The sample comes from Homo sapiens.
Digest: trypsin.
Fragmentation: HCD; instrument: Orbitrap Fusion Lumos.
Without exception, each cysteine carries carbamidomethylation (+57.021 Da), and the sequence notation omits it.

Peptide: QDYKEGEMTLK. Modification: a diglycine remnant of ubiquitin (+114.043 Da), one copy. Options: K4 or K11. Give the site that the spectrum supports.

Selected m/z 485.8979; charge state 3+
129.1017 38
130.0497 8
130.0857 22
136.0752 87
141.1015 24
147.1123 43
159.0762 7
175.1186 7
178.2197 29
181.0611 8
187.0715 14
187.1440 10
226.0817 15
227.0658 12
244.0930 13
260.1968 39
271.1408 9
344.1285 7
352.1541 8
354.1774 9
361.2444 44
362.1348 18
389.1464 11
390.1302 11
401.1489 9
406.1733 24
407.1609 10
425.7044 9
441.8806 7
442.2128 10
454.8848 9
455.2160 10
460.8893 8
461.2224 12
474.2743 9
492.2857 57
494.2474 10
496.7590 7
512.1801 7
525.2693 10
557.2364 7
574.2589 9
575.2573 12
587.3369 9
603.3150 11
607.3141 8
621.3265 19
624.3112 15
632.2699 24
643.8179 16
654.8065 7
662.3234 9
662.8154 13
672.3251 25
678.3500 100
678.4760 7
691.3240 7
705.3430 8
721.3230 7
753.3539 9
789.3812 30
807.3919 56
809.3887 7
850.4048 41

Position of the modification: K4. Written out: QDYK[+114.0429]EGEMTLK. Evidence: y4+ at 492.2857, y6+ at 678.3500 and y7+ at 807.3919. Fits K4. Does not fit K11.

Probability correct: 99%
Labelled peaks: 129.10 y1-H2O+, 130.09 y1-NH3+, 136.08 Y immonium, 147.11 y1+, 159.08 EG-CO internal, 187.07 EG internal, 226.08 b2-H2O+, 227.07 b2-NH3+, 244.09 b2+, 260.20 y2+, 361.24 y3+, 389.15 b3-H2O+, 390.13 b3-NH3+, 407.16 b3+, 474.27 y4-H2O+, 492.29 y4+, 525.27 y8++, 603.32 y5-H2O+, 621.33 y5+, 632.27 b4-NH3+, 678.35 y6+, 789.38 y7-H2O+, 807.39 y7+